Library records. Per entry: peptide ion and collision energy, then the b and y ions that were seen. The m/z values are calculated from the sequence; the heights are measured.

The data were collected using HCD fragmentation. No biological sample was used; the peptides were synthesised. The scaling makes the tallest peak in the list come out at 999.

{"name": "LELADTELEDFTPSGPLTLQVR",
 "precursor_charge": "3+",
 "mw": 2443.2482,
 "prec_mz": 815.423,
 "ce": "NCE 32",
 "mz_values": [1067.621, 534.314, 243.134, 970.568, 826.515, 883.536, 772.372, 175.119, 616.378, 402.246, 1129.526, 356.218, 515.330],
 "intensity_values": [999, 433, 370, 331, 262, 235, 192, 187, 185, 135, 109, 105, 89],
 "annotation": ["y10", "y10++", "b2", "y9", "y7", "y8", "b7", "y1", "y5", "y3", "b10", "b3", "y4"]}

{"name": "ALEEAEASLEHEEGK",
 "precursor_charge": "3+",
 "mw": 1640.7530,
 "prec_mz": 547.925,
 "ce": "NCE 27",
 "mz_values": [729.323, 664.802, 600.281, 185.128, 500.241, 564.762, 928.437, 728.321, 999.474, 147.113, 204.134, 599.278, 464.722, 314.171, 841.405, 785.865, 1128.517, 462.219, 1199.554, 333.177, 443.214],
 "intensity_values": [999, 401, 368, 364, 145, 125, 100, 84, 84, 83, 67, 62, 61, 54, 47, 45, 32, 31, 29, 25, 24],
 "annotation": ["y13++", "y12++", "y11++", "b2", "y9++", "y10++", "y8", "y6", "y9", "y1", "y2", "y5", "y8++", "b3", "y7", "y14++", "y10", "y4", "y11", "y3", "b4"]}

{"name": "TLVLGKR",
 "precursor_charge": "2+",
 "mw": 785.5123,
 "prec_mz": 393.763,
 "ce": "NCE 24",
 "mz_values": [572.388, 215.139, 473.319, 286.698, 360.235, 314.207, 175.119, 343.240, 685.472, 237.163, 427.292, 303.214],
 "intensity_values": [999, 589, 561, 308, 293, 182, 118, 113, 23, 16, 13, 8],
 "annotation": ["y5", "b2", "y4", "y5++", "y3", "b3", "y1", "y6++", "y6", "y4++", "b4", "y2"]}

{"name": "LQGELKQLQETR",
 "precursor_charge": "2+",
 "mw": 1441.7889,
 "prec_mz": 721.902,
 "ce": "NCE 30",
 "mz_values": [1201.654, 774.410, 902.505, 601.330, 1015.589, 242.150, 276.167, 665.360, 646.352, 175.119, 428.214, 533.268, 405.209, 299.171, 1167.637, 797.452, 508.298, 1144.632, 541.298, 451.756, 669.393, 910.536],
 "intensity_values": [999, 671, 612, 599, 434, 429, 377, 366, 324, 307, 303, 195, 160, 118, 116, 109, 97, 79, 54, 50, 43, 32],
 "annotation": ["y10", "y6", "y7", "y10++", "y8", "b2", "y2", "y11++", "y5", "y1", "b4", "y4", "y3", "b3", "b10", "b7", "y8++", "y9", "b5", "y7++", "b6", "b8"]}

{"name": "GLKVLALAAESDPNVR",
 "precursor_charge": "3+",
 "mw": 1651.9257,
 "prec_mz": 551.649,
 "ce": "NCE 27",
 "mz_values": [485.283, 687.342, 695.481, 766.519, 816.385, 582.397, 383.763, 600.310, 887.422, 837.556, 243.145, 419.281, 511.360, 958.459, 348.244, 175.119, 398.276, 444.215, 388.230, 274.187, 300.659, 299.208, 408.696, 966.598, 483.803, 479.733, 171.113, 344.175, 291.702, 527.319, 1168.657, 741.917, 536.275, 1053.630],
 "intensity_values": [999, 667, 411, 402, 363, 305, 224, 223, 221, 167, 163, 83, 80, 65, 60, 53, 39, 38, 27, 26, 24, 24, 24, 24, 21, 18, 15, 11, 10, 9, 9, 7, 6, 4],
 "annotation": ["y4", "y6", "b7", "b8", "y7", "b6", "b8++", "y5", "y8", "b9", "y4++", "b9++", "b5", "y9", "b7++", "y1", "b4", "y8++", "y3", "y2", "y5++", "b3", "y7++", "b10", "b10++", "y9++", "b2", "y6++", "b6++", "b11++", "b12", "y14++", "y10++", "b11"]}

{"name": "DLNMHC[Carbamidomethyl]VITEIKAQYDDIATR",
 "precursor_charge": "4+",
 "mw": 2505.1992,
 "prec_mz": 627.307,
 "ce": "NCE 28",
 "mz_values": [762.389, 760.037, 870.360, 763.379, 347.204, 647.344, 711.865, 818.931, 575.315, 1052.501, 229.118, 590.801, 1023.967, 460.288, 678.342, 983.444, 771.291, 690.342, 853.405, 722.022, 435.683, 827.408, 981.464, 542.749, 175.119, 276.167, 386.149, 343.161, 1180.596, 948.480, 508.595, 230.648, 868.465, 611.261, 492.225, 546.290, 1213.534, 606.296, 1326.618, 288.161],
 "intensity_values": [999, 433, 390, 321, 288, 249, 228, 220, 160, 133, 133, 126, 124, 121, 103, 98, 93, 87, 86, 77, 69, 64, 56, 47, 46, 38, 35, 34, 29, 29, 27, 25, 23, 20, 19, 17, 17, 13, 13, 11],
 "annotation": ["y13++", "y19+++", "b7", "b13++", "y3", "y11++", "y12++", "y14++", "y5", "y9", "b2", "y10++", "b17++", "y4", "y17+++", "b8", "b6", "y6", "y7", "y18+++", "b7++", "b14++", "y8", "b9++", "y1", "y2", "b6++", "b3", "y10", "y16++", "y13+++", "y4++", "y15++", "b5", "b8++", "y14+++", "b10", "b15+++", "b11", "y5++"]}

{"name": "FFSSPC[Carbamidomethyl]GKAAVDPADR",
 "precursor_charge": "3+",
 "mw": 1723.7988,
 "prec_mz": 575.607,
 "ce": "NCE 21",
 "mz_values": [715.838, 295.144, 628.806, 672.322, 672.331, 458.236, 789.372, 573.263, 634.292, 527.245, 382.176, 576.779, 229.622, 1053.482, 287.135, 469.208, 491.726, 743.368, 814.405, 175.119, 336.669, 500.265, 726.292, 580.280, 982.445, 1152.551, 456.208, 372.188, 361.183],
 "intensity_values": [999, 202, 186, 134, 134, 118, 100, 75, 54, 36, 29, 23, 20, 17, 15, 15, 14, 12, 12, 9, 8, 7, 6, 6, 5, 3, 3, 2, 2],
 "annotation": ["y14++", "b2", "y12++", "y13++", "y6", "y4", "y15++", "y5", "b12++", "b10++", "b3", "b11++", "y4++", "b10", "y5++", "b4", "b9++", "y7", "y8", "y1", "y6++", "y10++", "b6", "y11++", "b9", "b11", "b8++", "y7++", "y3"]}

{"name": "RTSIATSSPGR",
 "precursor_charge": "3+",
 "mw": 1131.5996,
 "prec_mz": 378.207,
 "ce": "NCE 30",
 "mz_values": [458.272, 329.193, 175.119, 503.257, 529.309, 345.188, 416.225, 604.305, 165.100, 315.682, 232.140, 675.342, 630.357, 338.175, 258.156, 717.389, 208.616, 265.158],
 "intensity_values": [999, 930, 762, 707, 585, 571, 515, 396, 218, 131, 109, 98, 76, 45, 39, 35, 26, 13],
 "annotation": ["b4", "y3", "y1", "y5", "b5", "b3", "y4", "y6", "y3++", "b6++", "y2", "y7", "b6", "y7++", "b2", "b7", "y4++", "b5++"]}